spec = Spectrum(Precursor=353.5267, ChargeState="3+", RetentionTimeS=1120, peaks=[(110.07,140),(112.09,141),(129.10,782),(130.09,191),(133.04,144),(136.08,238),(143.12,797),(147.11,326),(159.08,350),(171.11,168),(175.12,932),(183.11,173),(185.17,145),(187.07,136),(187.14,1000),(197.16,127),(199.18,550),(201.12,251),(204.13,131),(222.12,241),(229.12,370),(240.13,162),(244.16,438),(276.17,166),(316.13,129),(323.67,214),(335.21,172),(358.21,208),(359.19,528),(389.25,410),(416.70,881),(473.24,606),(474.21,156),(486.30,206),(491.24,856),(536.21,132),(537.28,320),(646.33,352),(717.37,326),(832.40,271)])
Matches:
1) LLDAC(+57.02)KNPK	confident
Theoretical neutral mass: 1057.5590 Da | Mass error: -0.7 ppm | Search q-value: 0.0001 | Protein: coproporphyrinogen oxidase (AXG93_1615s1590, A0A176VWI0) | Residues: 406-414 | Observed mass: 1057.558 Da | Order not shown by the fragments: none
Annotation:
- y7++, 416.70
- y1-H2O, 129.10
- y8++, 473.24
- a2, 199.18
- y6++, 359.19
- y2, 244.16
- y5, 646.33
- y6, 717.37
- y1, 147.11
- y7, 832.40
- y5++, 323.67
- y3, 358.21
- y4, 486.30
- y1-NH3, 130.09
- int. AC(+57.02)KN, 474.21
- imm. C(cam), 133.04

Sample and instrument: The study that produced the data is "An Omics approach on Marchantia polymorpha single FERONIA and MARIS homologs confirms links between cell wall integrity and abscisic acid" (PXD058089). Species sampled: Marchantia polymorpha. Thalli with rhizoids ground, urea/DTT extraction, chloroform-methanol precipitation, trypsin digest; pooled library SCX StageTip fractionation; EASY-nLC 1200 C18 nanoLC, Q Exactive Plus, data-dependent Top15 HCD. The sample: run type: fraction series; material: thallus with rhizoids; pooled conditions: Tak-1, Tak-2, Mpfer-1, Mpmri-1; extract: strong cation exchange fractionation; fraction: SCX fraction 8. The digesting enzyme was trypsin. How were the spectra acquired? On Q Exactive Plus, using HCD.